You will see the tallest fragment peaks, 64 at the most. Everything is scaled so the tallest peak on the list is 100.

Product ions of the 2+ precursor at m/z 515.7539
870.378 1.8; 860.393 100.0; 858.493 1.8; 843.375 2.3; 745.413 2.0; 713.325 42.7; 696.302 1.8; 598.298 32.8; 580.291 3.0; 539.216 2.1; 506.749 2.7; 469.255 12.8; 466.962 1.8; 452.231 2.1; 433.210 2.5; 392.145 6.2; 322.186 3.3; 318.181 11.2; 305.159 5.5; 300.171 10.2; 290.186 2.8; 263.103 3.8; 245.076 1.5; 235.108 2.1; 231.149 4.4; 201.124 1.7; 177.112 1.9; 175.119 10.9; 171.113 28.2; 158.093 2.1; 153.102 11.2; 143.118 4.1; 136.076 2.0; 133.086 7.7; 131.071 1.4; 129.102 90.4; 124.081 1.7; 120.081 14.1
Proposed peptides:
1. (ac)-KFDEFFR (99%)
Elemental formula: C50H67N11O13
Share of listed intensity explained: 71%
Bonds covered: 6 of 6
Species: Homo sapiens
Order taken from the database: none
Ions assigned: 120.081 [F immonium] | 143.118 [a1] | 158.093 [y1-NH3] | 171.113 [b1] | 175.119 [y1] | 235.108 [internal FD-CO] | 245.076 [internal DE] | 263.103 [internal FD] | 290.186 [a2] | 300.171 [b2-H2O] | 305.159 [y2-NH3] | 318.181 [b2] | 322.186 [y2] | 392.145 [internal FDE] | 433.210 [b3] | 452.231 [y3-NH3] | 469.255 [y3] | 506.749 [prec-H2O++] | 539.216 [internal FDEF] | 580.291 [y4-H2O] | 598.298 [y4] | 696.302 [y5-NH3] | 713.325 [y5] | 843.375 [y6-NH3] | 860.393 [y6]

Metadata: The specimen is from Homo sapiens. Digestion of the proteins employed trypsin. MS/MS fragmentation: HCD.